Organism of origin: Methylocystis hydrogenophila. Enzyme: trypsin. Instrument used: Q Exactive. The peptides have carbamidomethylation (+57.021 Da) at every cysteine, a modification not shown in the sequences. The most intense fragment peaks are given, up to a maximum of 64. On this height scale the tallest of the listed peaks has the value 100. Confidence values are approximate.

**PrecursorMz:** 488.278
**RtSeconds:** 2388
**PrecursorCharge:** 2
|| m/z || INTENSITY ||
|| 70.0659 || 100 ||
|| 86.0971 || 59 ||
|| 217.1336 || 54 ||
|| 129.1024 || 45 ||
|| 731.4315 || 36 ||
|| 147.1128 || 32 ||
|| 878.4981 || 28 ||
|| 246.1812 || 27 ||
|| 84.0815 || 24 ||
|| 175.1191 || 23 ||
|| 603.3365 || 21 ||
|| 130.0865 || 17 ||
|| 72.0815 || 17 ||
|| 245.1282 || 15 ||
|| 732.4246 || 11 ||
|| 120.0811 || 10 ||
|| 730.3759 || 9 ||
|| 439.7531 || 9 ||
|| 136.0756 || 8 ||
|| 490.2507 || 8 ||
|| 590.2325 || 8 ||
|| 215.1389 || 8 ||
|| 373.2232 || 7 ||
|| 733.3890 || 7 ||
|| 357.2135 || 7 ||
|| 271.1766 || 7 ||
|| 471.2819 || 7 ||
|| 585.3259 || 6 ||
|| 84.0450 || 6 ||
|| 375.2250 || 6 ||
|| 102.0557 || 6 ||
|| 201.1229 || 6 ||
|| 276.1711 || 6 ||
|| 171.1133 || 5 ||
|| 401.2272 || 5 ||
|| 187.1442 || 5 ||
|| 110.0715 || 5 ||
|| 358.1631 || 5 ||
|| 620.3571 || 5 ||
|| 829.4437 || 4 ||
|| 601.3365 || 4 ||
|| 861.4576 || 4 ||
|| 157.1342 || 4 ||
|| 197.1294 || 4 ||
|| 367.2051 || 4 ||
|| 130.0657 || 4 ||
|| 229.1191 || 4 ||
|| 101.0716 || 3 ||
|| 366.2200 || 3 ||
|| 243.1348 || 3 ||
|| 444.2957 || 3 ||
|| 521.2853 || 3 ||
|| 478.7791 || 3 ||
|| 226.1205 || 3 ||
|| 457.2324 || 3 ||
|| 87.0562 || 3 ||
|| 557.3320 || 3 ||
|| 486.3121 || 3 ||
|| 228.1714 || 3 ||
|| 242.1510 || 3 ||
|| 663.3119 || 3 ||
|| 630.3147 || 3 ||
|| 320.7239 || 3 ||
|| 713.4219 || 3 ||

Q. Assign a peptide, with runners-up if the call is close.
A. PFKLDEVK (prob. 99%)

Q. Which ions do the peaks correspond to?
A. 70.0659 (Imm-P); 86.0971 (Imm-L/I); 217.1336 (a2); 129.1024 (y1-H2O); 731.4315 (y6); 147.1128 (y1); 878.4981 (y7); 246.1812 (y2); 84.0815 (Imm-K-NH3); 603.3365 (y5); 130.0865 (y1-NH3); 72.0815 (Imm-V); 245.1282 (b2); 120.0811 (Imm-F); 730.3759 (b6); 439.7531 (y7^2+); 490.2507 (y4); 373.2232 (b3); 357.2135 (y3-H2O); 585.3259 (y5-H2O); 84.0450 (Imm-E-H2O); 375.2250 (y3); 102.0557 (Imm-E); 201.1229 (internal LD-CO); 276.1711 (internal FK); 358.1631 (internal LDE); 829.4437 (b7); 601.3365 (b5); 229.1191 (internal LD); 366.2200 (y6^2+); 457.2324 (internal LDEV); 486.3121 (b4); 228.1714 (y2-H2O); 713.4219 (y6-H2O)

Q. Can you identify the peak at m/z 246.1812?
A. At m/z 246.1812: y2, corresponding to the last 2 residues (VK), charge 1+.

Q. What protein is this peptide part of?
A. Nitrogen regulatory protein P-II (LMG27198_15260, A0A9W6GT39, Methylocystis echinoides), residues 10 to 17 (not unique: other genes encoding it, 1).